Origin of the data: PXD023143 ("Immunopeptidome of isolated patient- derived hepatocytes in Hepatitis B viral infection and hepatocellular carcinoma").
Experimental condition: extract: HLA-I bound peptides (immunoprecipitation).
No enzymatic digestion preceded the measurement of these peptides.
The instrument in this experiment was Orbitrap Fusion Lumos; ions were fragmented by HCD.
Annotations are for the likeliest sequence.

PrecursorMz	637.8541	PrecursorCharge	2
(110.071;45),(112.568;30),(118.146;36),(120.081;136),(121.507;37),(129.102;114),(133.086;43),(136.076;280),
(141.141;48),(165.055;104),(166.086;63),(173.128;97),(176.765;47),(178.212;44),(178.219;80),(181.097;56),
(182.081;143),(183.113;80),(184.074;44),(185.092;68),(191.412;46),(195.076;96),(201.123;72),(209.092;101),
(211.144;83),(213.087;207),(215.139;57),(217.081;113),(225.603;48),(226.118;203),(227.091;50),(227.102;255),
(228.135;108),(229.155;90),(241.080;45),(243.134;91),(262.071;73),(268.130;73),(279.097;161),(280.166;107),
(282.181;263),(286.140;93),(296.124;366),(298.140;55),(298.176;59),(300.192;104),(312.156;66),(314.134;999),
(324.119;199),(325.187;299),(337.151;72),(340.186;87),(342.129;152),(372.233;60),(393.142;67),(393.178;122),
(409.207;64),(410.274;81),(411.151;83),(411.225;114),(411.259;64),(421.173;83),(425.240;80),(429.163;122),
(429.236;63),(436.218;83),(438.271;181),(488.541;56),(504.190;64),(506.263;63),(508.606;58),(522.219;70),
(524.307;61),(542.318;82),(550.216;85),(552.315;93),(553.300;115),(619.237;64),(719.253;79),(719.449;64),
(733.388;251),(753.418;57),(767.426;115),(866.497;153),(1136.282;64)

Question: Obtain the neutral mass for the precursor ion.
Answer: Neutral mass: 1273.694 Da; formula: (m/z − 1.00728) × 2.

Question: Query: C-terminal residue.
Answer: It is tyrosine (Y).

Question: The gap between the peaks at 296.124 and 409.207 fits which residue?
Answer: Measured gap 113.083 versus residue mass 113.084: a match to leucine or isoleucine (L/I).

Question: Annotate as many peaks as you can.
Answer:
182.081,y_1+ +Y
296.124,y_2+ +N
409.207,y_3+ +L
733.388,y_6+ +PQV
201.123,b_2+ +LS
300.192,b_3+ +V
542.318,b_5+ +LE
767.426,b_7+ +PQ
866.497,b_8+ +V
279.097,y_2-NH3+
183.113,b_2-H2O+
282.181,b_3-H2O+
524.307,b_5-H2O+
173.128,a_2+
325.187,internal PQV
340.186,internal LEP
429.236,internal SVLE
438.271,internal PQVL
552.315,internal PQVLN
136.076,imm Y

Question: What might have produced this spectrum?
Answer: LSVLEPQVLNY (very high)

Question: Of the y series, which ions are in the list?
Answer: y1, y2, y3 and y6.

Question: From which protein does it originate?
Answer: Proteasome adapter and scaffold protein ECM29 (ECPAS, Q5VYK3), residues 1304 to 1314.

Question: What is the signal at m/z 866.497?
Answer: You are looking at b_8+ at m/z 866.497, which corresponds to the first 8 residues (LSVLEPQV), charge 1+.

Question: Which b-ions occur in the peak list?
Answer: b2, b3, b5, b7 and b8.